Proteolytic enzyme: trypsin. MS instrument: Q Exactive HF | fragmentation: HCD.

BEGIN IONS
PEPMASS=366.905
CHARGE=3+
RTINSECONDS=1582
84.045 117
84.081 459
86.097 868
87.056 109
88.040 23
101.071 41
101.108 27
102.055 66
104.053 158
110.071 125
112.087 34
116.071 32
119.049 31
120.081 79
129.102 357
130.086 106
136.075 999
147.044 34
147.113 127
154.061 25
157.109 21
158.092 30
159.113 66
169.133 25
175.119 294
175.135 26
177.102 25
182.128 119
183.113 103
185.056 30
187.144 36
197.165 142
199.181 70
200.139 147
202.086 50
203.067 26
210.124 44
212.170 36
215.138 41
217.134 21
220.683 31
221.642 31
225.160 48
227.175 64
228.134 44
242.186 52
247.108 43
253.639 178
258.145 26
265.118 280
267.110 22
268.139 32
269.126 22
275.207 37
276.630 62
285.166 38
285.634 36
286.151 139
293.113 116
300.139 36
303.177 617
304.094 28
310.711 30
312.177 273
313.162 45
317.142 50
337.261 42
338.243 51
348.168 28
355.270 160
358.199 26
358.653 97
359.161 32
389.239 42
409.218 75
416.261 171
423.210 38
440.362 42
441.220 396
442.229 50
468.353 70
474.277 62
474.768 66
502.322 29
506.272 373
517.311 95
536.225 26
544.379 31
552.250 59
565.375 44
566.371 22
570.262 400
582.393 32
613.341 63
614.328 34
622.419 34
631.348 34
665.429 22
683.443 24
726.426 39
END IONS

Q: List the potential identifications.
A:
- KIIINTIQR, 0.99

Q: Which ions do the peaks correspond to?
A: 84.045 -> immonium Q-NH3 | 84.081 -> immonium K-NH3 | 86.097 -> immonium L/I | 87.056 -> immonium N | 101.071 -> immonium Q | 101.108 -> a1 | 112.087 -> immonium R-NH3 | 157.109 -> y1-H2O | 158.092 -> y1-NH3 | 169.133 -> b3-H2O++ | 175.119 -> y1 | 225.160 -> b2-NH3 | 242.186 -> b2 | 285.166 -> y2-H2O | 286.151 -> y2-NH3 | 303.177 -> y2 | 337.261 -> b3-H2O | 338.243 -> b3-NH3 | 355.270 -> b3 | 416.261 -> y3 | 440.362 -> a4 | 468.353 -> b4 | 517.311 -> y4 | 565.375 -> b5-NH3 | 582.393 -> b5 | 613.341 -> y5-H2O | 614.328 -> y5-NH3 | 631.348 -> y5 | 665.429 -> b6-H2O | 683.443 -> b6 | 726.426 -> y6-H2O

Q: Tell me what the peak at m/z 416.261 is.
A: m/z 416.261 = y3; the last 3 residues (IQR), charge 1+.

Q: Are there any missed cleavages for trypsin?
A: Yes; the enzyme missed 1, after K1.

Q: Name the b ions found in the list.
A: b2, b3, b4, b5 and b6.